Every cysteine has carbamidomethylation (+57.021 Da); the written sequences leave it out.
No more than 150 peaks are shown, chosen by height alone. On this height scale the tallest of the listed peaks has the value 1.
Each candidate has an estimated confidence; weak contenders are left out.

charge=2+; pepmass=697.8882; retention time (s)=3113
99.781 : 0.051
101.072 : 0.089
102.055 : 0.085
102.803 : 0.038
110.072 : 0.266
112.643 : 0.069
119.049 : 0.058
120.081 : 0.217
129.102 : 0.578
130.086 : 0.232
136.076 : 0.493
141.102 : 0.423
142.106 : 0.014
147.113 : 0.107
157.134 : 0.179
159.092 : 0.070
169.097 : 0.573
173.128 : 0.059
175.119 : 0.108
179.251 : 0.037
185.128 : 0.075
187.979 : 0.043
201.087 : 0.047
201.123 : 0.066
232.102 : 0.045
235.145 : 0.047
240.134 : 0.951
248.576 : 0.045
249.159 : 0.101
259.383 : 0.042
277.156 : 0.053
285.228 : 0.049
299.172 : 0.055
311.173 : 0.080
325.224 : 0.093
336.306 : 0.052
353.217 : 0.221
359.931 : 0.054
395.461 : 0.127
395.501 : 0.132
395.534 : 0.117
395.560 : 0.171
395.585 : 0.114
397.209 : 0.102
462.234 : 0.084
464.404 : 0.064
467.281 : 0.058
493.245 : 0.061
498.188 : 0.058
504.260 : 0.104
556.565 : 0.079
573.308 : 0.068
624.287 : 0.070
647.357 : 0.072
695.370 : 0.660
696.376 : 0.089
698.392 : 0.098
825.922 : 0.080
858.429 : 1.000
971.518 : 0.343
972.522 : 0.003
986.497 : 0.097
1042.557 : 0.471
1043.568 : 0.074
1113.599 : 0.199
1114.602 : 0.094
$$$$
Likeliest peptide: IAPAALYGLQYSK
Confidence in the match: firm, 99%
Alternatives: none in contention
Modifications: none
Formula: C66H103N15O18
Theoretical neutral mass: 1393.7606 Da
Matched intensity: 70%
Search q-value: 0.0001
Protein match: ADP-ribosylhydrolase ARH3 (G4VBG8)
Residues whose order the peaks leave open: I1-A2, G8-Q10, Y11-S12
Fragment matches: 101.072: Q immonium, 129.102: y1-18, 130.086: y1-17, 136.076: Y immonium, 141.102: int(AP-28), 142.106: int(AP-28) 13C, 147.113: y1, 157.134: a2, 169.097: int(AP), 185.128: b2, 240.134: int(APA), 249.159: int(LY-28), 277.156: int(LY), 299.172: int(GLQ), 311.173: int(APAA), 325.224: a4, 353.217: b4, 397.209: y3, 462.234: int(YGLQ), 695.370: y6, 696.376: y6 13C, 858.429: y7, 971.518: y8, 972.522: y8 13C, 1042.557: y9, 1043.568: y9 13C, 1113.599: y10, 1114.602: y10 13C

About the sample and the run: Sample organism: Schistosoma mansoni. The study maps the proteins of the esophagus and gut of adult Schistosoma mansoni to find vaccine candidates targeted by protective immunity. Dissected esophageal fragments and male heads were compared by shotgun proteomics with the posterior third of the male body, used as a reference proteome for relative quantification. Sample conditions: material: esophageal fragment; time: adult, 45 days after mouse infection. The protein sample was treated with trypsin for digestion.